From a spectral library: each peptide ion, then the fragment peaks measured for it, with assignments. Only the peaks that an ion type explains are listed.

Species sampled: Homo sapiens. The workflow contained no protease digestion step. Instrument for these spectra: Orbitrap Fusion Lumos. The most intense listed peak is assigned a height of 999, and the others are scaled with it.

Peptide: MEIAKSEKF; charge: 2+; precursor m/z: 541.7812
166.086 Th / 45 <y(1)>
233.095 Th / 172 <a(2)>
261.090 Th / 305 <b(2)>
374.174 Th / 64 <b(3)>
510.255 Th / 55 <y(4)>
638.351 Th / 96 <y(5)>
709.387 Th / 239 <y(6)>
822.472 Th / 497 <y(7)>
917.478 Th / 88 <b(8)>
933.504 Th / 77 <y(8)-H2O>
951.514 Th / 235 <y(8)>
1082.552 Th / 999 <p>
Estimated confidence: secure

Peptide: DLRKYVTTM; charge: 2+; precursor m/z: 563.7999
136.076 Th / 43 <immonium Y>
150.058 Th / 28 <y(1)>
201.123 Th / 22 <a(2)>
251.105 Th / 72 <y(2)>
747.447 Th / 27 <a(6)>
775.444 Th / 84 <b(6)>
858.482 Th / 66 <b(7)-H2O>
876.491 Th / 90 <b(7)>
949.542 Th / 47 <a(8)>
959.524 Th / 70 <b(8)-H2O>
977.547 Th / 73 <b(8)>
1011.562 Th / 175 <y(8)>
1126.589 Th / 999 <p>
Estimated confidence: secure

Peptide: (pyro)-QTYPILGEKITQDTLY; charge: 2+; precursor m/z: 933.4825
136.075 Th / 523 <immonium Y>
182.081 Th / 771 <y(1)>
295.164 Th / 697 <y(2)>
473.203 Th / 490 <b(4)>
558.293 Th / 999 <a(5)>
586.288 Th / 906 <b(5)>
1126.615 Th / 540 <b(10)>
1167.594 Th / 781 <y(10)>
1227.660 Th / 552 <b(11)>
1470.749 Th / 392 <b(13)>
Estimated confidence: secure

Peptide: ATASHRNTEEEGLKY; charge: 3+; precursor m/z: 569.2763
136.075 Th / 130 <immonium Y>
173.091 Th / 119 <b(2)>
182.081 Th / 108 <y(1)>
310.175 Th / 97 <y(2)>
545.595 Th / 149 <y(14)+++>
1226.536 Th / 144 <b(11)>
1265.550 Th / 188 <b(12)-H2O>
1368.647 Th / 357 <a(13)>
1375.661 Th / 143 <y(11)>
1378.635 Th / 109 <b(13)-H2O>
1396.639 Th / 392 <b(13)>
1462.688 Th / 261 <y(12)>
1533.724 Th / 999 <y(13)>
Estimated confidence: secure

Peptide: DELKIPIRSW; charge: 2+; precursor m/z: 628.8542
217.082 Th / 17 <a(2)>
242.186 Th / 60 <int. LK>
245.076 Th / 92 <b(2)>
355.269 Th / 12 <int. LKI>
358.160 Th / 48 <b(3)>
486.255 Th / 36 <b(4)>
571.342 Th / 28 <y(9)++>
581.327 Th / 30 <b(5)-H2O>
599.339 Th / 128 <b(5)>
658.366 Th / 554 <y(5)>
771.450 Th / 274 <y(6)>
899.545 Th / 159 <y(7)>
965.575 Th / 18 <b(8)>
1012.628 Th / 95 <y(8)>
1123.660 Th / 16 <y(9)-H2O>
1256.697 Th / 999 <p>
Estimated confidence: secure